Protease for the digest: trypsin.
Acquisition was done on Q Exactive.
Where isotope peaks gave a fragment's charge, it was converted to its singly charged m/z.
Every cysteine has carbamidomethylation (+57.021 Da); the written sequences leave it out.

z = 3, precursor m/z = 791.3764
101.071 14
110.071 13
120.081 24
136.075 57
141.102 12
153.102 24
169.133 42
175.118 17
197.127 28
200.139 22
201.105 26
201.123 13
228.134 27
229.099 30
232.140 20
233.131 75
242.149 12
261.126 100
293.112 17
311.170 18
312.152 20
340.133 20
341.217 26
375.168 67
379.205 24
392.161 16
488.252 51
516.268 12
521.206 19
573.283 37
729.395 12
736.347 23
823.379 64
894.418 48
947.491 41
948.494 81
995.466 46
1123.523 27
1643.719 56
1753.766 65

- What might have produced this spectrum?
  M(+15.99)LNLLQPMYEQTASYGHFGR
Posterior probability: 99%

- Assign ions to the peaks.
  imm(Q) 101.07; imm(H) 110.07; imm(F) 120.08; imm(Y) 136.08; y1 175.12; b2-CH4SO 197.13; LN-CO internal 200.14; PM-CO internal 201.11; LN internal 228.13; PM internal 229.10; y2 232.14; a2 233.13; LQ internal 242.15; b2 261.13; YE internal 293.11; b3-CH4SO 311.17; LNL internal 341.22; b3 375.17; y3 379.21; PMY internal 392.16; b4 488.25; y4 516.27; PMYE internal 521.21; y5 573.28; b6 729.40; y6 736.35; y7 823.38; y8 894.42; y9 995.47; y10 1123.52; y14 1643.72; y15-H2O 1753.77

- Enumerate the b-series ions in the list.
  b2, b3, b4 and b6.

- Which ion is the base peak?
  m/z 261.126 represents b2, namely the first 2 residues (ML), charge 1+.